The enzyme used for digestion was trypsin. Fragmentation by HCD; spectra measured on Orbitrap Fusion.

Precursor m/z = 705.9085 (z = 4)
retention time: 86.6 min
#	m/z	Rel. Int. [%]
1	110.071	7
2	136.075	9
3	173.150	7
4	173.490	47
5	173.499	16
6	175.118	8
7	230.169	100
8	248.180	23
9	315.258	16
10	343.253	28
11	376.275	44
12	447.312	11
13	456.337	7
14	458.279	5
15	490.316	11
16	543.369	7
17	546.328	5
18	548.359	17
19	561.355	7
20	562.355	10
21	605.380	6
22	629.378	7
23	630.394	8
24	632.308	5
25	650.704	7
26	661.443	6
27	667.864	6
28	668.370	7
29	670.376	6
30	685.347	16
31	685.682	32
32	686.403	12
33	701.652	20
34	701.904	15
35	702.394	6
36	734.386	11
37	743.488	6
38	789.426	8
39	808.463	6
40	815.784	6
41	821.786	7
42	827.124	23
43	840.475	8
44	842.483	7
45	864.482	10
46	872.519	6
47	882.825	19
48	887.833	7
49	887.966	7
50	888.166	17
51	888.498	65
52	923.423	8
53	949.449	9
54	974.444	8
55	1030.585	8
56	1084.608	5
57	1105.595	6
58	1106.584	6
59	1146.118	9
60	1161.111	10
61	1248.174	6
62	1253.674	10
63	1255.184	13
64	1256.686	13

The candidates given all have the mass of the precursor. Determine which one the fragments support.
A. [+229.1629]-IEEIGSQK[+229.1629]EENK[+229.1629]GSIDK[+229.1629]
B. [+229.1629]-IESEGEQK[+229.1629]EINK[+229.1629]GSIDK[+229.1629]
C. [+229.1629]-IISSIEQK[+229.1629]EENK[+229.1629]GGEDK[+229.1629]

Result: C, [+229.1629]-IISSIEQK[+229.1629]EENK[+229.1629]GGEDK[+229.1629]. Matching b and y ions: 3 for A, 3 for B and 12 for C.

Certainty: firm
Assigned peaks: 230.169 cleaved tag; 376.275 y1; 343.253 b1; 701.652 p-NH3(4+); 315.258 a1; 701.904 p-NH3(4+)+i; 734.386 y5; 630.394 b4; 456.337 b2; 668.370 y8(2+)+i; 543.369 b3; 872.519 b6; 667.864 y8(2+); 815.784 b16(3+); 808.463 b10(2+); 743.488 b5; 546.328 y6(2+)
Probable co-eluting peptide: [+229.1629]-VTAQGPGLEPSGNIANK[+229.1629] (3+), giving 490.316 y2; 561.355 y3; 629.378 b4; 686.403 b5; 840.475 b7